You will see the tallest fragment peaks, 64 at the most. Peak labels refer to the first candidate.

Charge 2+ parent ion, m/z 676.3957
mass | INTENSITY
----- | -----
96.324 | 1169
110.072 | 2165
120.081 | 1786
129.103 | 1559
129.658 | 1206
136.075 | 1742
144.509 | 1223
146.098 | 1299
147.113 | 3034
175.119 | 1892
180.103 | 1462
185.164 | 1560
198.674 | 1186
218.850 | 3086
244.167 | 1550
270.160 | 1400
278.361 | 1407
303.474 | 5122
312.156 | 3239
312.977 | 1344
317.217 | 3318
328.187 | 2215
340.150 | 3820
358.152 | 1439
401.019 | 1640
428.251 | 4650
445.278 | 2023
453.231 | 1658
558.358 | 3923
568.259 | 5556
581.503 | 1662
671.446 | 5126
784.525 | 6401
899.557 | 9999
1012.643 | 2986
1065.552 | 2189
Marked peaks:
  899.56 y8
  784.53 y7
  568.26 b5
  671.45 y6
  428.25 y4-NH3
  558.36 y5
  340.15 b3
  317.22 y3
  312.16 a3
  147.11 y1
  1012.64 y9
  328.19 int. VLD
  445.28 y4
  453.23 b4
  129.10 y1-H2O
Top hit: (pyro)-QEVLDLLLQGLK
Estimated probability: 99%
Elemental formula: C62H106N14O19
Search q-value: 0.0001
Protein's organism: Drosophila melanogaster
Observed mass: 1350.777 Da
Order not fixed by the main ion series: Q1-V3, G10-L11

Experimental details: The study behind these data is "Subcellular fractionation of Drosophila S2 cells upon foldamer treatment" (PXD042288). The sample was prepared from Drosophila melanogaster. Experimental condition: material: cultured cells; medium: Schneider's Drosophila medium; time: 48 h. enzyme=trypsin. Tandem mass spectra were obtained on Q Exactive HF by means of HCD fragmentation.